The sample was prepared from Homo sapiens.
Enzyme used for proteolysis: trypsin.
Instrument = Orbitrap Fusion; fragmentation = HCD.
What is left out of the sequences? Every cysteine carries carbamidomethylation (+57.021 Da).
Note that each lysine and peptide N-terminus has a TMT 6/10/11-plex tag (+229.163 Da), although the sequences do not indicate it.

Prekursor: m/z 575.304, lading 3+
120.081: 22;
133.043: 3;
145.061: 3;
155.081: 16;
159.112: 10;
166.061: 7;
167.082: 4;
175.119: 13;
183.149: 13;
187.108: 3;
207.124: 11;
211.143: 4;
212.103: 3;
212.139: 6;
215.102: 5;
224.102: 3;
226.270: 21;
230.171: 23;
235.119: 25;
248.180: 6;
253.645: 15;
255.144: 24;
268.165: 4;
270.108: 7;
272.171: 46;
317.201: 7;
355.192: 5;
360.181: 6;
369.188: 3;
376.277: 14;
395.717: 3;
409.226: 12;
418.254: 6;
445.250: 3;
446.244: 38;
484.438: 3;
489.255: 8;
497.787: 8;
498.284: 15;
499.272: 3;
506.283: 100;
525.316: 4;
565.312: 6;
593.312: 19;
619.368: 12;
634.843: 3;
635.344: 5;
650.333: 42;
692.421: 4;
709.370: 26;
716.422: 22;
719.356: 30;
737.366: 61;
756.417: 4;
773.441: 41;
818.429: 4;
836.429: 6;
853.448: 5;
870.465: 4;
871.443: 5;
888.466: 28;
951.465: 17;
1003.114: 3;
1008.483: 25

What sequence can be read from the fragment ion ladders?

Taking the precursor at m/z 575.304 with its charge of 3+, we get a neutral mass of 1722.890 Da.

y ions in order from the C-terminus, measured from water plus a proton (19.018):
y1 175.119: +156.101 = R
y2 272.171: +97.052 = P
y3 409.226: +137.055 = H
y4 506.283: +97.057 = P
y5 619.368: +113.085 = L/I
y6 716.422: +97.054 = P
y7 773.441: +57.019 = G
y8 888.466: +115.025 = D
Whole peptide (MH+) minus the last y ion: 835.43 = a gap, left open

b ions read from the N-terminal end; the starting point is a proton (1.007):
b1 317.201: +316.194 = S with the terminal +229.16
b2 446.244: +129.043 = E
b3 593.312: +147.068 = F
b4 650.333: +57.021 = G
b5 737.366: +87.033 = S
b6 836.429: +99.063 = V
b7 951.465: +115.036 = D
b8 1008.483: +57.018 = G

Peptide matched to the spectrum: SEFGSVDGPLPHPR, computed mass 1722.889 Da. Caveat: nothing in these steps tells L from I.

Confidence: very strong
Fragment ions:
- immonium F, 120.081
- internal-GS, 145.061
- internal-GP, 155.081
- internal-SV-CO, 159.112
- y(1), 175.119
- internal-PL-CO, 183.149
- internal-SV, 187.108
- internal-PH-CO, 207.124
- internal-PL, 211.143
- internal-VD, 215.102
- cleaved tag, 230.171
- internal-PH, 235.119
- y(4)^2+, 253.645
- y(2)-NH3, 255.144
- internal-GPL, 268.165
- internal-DGP, 270.108
- y(2), 272.171
- b(1), 317.201
- y(3), 409.226
- a(2), 418.254
- b(2), 446.244
- y(4)-NH3, 489.255
- y(4), 506.283
- a(3), 565.312
- b(3), 593.312
- y(5), 619.368
- b(4), 650.333
- a(5), 709.370
- y(6), 716.422
- b(5)-H2O, 719.356
- b(5), 737.366
- y(7)-NH3, 756.417
- y(7), 773.441
- b(6)-H2O, 818.429
- b(6), 836.429
- y(8)-H2O, 870.465
- y(8)-NH3, 871.443
- y(8), 888.466
- b(7), 951.465
- b(8), 1008.483